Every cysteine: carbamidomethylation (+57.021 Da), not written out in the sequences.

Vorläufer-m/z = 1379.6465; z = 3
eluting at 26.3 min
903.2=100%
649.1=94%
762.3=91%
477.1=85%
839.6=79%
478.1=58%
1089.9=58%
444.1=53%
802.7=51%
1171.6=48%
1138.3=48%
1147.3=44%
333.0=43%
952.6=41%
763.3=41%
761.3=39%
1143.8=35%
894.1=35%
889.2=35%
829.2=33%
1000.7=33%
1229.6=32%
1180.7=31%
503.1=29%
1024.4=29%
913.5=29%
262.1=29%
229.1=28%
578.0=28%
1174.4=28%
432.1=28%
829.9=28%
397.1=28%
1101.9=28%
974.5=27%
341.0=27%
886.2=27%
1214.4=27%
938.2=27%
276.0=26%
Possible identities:
  NNNTSKPSHTVDAHTAEVNCLSFNPYSEFILATGSADK | 90%
Mods: only the fixed ones
Monoisotopic mass: 4135.9182 Da
From protein: Chromatin assembly factor 1 p55 subunit (Caf1-55, Q24572)
Position in protein: 263-300
Protein's organism: Drosophila melanogaster
Order taken from the database: N3-T4, S5-T15, A16-V18, N19-C20, L21-I30, G34-S35, D37-K38
Ions assigned: {"y2": 262.1, "y3": 333.0, "y5": 477.1, "y6": 578.0, "y7": 649.1, "y8": 762.3, "b2": 229.1, "b4": 444.1, "b15++": 802.7, "b18++": 952.6, "b20++": 1089.9, "a5": 503.1, "y8 13C": 763.3}

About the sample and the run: Organisms in this study: Drosophila melanogaster and Homo sapiens. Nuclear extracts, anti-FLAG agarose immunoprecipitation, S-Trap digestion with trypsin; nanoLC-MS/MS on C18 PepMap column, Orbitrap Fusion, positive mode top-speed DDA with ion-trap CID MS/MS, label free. The sample: strain: S2. The proteins underwent trypsin digestion. Analysis was carried out on Orbitrap Fusion. Fragment tolerance: 0.5 m/z.